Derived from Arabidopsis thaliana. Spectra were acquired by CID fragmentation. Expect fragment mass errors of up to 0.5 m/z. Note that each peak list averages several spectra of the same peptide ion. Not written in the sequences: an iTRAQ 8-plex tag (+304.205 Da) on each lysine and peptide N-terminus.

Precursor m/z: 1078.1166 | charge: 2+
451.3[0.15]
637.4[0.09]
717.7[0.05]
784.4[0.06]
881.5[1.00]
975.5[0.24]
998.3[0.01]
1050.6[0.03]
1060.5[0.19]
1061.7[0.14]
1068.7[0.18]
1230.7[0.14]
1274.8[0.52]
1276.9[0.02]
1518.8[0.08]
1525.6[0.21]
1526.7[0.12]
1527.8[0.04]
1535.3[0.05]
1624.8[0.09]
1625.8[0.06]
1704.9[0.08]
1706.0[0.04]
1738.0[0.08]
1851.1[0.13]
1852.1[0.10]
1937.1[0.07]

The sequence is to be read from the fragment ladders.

The precursor at m/z 1078.1166 with charge 2+ has a neutral mass of 2154.219 Da.

y series, C-terminal residue first, counted from water plus a proton (19.018):
y1 451.3: +432.3 = K(+304.21)
y(n) 637.4: +186.1 = maybe W, or A + D, or E + G, or S + V; order not shown
y(n) 784.4: +147.0 = F
y(n) 881.5: +97.1 = P
y(n) 1525.6: +644.1 = an unresolved gap
y(n) 1624.8: +99.2 = V
y(n) 1738.0: +113.2 = L/I
Remainder from the last y ion to MH+: 417.2 = L/I with the terminal +304.21

Reading the b ions from the N-terminus, with a proton (1.007) as the start:
b(n) 717.7: +716.7 = an unresolved gap
b(n) 975.5: +257.8 = a gap consistent with E + E
b(n) 1274.8: +299.3 = maybe L/I + W; order not shown
b(n) 1518.8: +244.0 = maybe D + E, or F + P, or L/I + M, or M(+15.99) + P; order not shown
b(n) 1704.9: +186.1 = maybe W, or A + D, or E + G, or S + V; order not shown
The gap from the last b ion to the whole peptide (MH+, less water) is 432.3, which corresponds to K(+304.21)

Across the two ladders, b 717.7 to the complement of y 1525.6: 87.1 = S

That gives LLVS<257.8><299.3>PF<186.1>K; these steps do not settle the rest. I and L are not distinguished.

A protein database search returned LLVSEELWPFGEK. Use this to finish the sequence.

- EE: calculated 258.085, observed 257.8
- LW: calculated 299.163, observed 299.3
- GE: calculated 186.064, observed 186.1
The whole peptide comes to 2154.219 Da, against 2154.219 measured.

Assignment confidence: very high
Assigned peaks:
* 451.3 = y1
* 637.4 = y3
* 717.7 = b4
* 784.4 = y4
* 881.5 = y5
* 975.5 = b6
* 1050.6 = y6-NH3
* 1274.8 = b8
* 1518.8 = b10
* 1525.6 = y10
* 1526.7 = y10 13C
* 1624.8 = y11
* 1625.8 = y11 13C
* 1704.9 = b12
* 1706.0 = b12 13C
* 1738.0 = y12